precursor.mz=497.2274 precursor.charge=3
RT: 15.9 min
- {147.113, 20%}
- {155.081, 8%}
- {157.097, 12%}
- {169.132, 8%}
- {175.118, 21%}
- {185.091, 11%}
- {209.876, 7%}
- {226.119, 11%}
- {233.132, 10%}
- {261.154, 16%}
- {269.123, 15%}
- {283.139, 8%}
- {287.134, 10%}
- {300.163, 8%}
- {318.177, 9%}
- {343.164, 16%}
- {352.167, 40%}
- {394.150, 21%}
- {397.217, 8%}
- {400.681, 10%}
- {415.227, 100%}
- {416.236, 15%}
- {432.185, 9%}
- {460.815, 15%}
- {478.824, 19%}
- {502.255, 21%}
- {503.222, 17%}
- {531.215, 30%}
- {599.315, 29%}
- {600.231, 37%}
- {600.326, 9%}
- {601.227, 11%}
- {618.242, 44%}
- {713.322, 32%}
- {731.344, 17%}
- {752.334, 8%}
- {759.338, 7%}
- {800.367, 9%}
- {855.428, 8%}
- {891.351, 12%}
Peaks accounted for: 147.11 [y1 +K], 261.15 [y2 +N], 318.18 [y3 +G], 415.23 [y4 +P], 502.26 [y5 +S], 599.32 [y6 +P], 300.16 [y6^2], 759.34 [y7 +C(cam)], 394.15 [b3 +C(pyrocam)LH], 531.22 [b4 +H], 618.24 [b5 +S], 891.35 [b7 +IC(cam)], 397.22 [y4-18], 600.23 [b5-18], 713.32 [b6-18], 155.08 [internal PG], 157.10 [internal PS-28], 185.09 [internal PS], 269.12 [internal PGN]
Peptide candidates:
1. C(pyrocam)LHHSIC(cam)PSPGNK (likely, 70%)
Neutral mass: 1488.660 Da

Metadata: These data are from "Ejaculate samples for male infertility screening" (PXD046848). Species: Homo sapiens. Experimental condition: material: seminal plasma; clinical group: healthy normozoospermic fertile. Digestion enzyme: trypsin. The instrument used was Q Exactive HF.